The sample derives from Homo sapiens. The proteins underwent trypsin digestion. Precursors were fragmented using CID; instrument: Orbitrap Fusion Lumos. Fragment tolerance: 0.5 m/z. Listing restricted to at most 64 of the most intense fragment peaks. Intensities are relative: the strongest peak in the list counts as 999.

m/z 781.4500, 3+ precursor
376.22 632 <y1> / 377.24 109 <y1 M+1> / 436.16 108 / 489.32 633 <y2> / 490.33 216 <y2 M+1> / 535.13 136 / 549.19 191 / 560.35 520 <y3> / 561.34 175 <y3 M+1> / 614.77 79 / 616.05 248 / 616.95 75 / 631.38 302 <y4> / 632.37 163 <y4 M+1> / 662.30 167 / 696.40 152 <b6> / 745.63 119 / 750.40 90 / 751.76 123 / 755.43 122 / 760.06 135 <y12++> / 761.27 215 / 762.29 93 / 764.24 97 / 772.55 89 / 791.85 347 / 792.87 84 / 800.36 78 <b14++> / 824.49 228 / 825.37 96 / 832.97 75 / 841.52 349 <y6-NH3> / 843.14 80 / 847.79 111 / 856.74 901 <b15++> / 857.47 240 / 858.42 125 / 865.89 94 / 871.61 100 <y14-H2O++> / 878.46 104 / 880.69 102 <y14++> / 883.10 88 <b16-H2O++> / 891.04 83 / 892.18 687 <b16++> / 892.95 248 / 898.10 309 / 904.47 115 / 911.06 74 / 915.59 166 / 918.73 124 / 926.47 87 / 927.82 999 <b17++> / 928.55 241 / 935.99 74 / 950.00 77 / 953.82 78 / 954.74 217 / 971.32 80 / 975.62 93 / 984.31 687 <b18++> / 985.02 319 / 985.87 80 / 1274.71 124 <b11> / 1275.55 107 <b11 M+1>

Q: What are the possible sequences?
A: VLC[+57.0215]PIIQTADYPINLAAIK[+229.1629]
Conf.: secure, 99%